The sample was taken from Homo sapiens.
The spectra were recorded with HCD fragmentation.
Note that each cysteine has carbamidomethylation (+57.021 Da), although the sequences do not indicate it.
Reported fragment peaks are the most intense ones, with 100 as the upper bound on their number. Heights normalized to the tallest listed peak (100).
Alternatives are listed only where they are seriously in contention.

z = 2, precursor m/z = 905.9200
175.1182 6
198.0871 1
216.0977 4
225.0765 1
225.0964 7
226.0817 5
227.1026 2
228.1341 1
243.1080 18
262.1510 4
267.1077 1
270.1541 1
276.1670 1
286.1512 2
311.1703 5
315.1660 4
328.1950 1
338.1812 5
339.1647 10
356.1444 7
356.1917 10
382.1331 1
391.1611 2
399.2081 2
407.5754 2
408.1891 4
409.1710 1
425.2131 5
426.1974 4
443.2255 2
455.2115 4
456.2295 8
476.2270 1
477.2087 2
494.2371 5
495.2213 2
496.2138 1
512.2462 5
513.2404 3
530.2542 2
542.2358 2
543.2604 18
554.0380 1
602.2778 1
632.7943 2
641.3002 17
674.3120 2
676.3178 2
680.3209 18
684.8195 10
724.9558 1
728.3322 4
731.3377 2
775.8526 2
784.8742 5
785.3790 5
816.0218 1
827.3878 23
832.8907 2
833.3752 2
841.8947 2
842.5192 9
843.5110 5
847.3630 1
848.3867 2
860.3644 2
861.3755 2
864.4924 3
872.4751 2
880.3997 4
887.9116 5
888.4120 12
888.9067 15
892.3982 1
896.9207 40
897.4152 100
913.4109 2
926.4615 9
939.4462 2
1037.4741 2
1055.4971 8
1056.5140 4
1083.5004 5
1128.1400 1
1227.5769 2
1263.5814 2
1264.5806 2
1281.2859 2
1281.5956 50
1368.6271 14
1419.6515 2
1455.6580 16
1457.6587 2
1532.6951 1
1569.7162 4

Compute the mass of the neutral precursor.
It is 1809.825 Da, since (m/z − 1.00728) × 2 gives that value.

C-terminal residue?
That is arginine (R).

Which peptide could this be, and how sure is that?
1) QNLSSPEEVFHSGHSR: 90%

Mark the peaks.
y1 = 175.1182 | b2-H2O = 225.0964 | b2-NH3 = 226.0817 | internal-PE = 227.1026 | internal-NL = 228.1341 | b2 = 243.1080 | y2 = 262.1510 | internal-NLS = 315.1660 | a3 = 328.1950 | b3-H2O = 338.1812 | b3-NH3 = 339.1647 | internal-PEE = 356.1444 | b3 = 356.1917 | y3 = 399.2081 | b4-H2O = 425.2131 | b4-NH3 = 426.1974 | b4 = 443.2255 | internal-PEEV = 455.2115 | y4 = 456.2295 | b5-H2O = 512.2462 | internal-EVFH = 513.2404 | b5 = 530.2542 | y5 = 543.2604 | internal-PEEVF = 602.2778 | y11^2 = 641.3002 | y6 = 680.3209 | y12^2 = 684.8195 | y13^2 = 728.3322 | y14^2 = 784.8742 | y14^2 M+1 = 785.3790 | y7 = 827.3878 | y15-H2O^2 = 832.8907 | y15-NH3^2 = 833.3752 | y15^2 = 841.8947 | parent-H2O^2 = 896.9207 | parent-NH3^2 = 897.4152 | y8 = 926.4615 | y9 = 1055.4971 | y11-H2O = 1263.5814 | y11-H2O M+1 = 1264.5806 | y11 = 1281.5956 | y12 = 1368.6271 | y13 = 1455.6580

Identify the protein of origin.
Early estrogen-induced gene 1 protein (EEIG1, Q5T9C2), residues 213 to 228.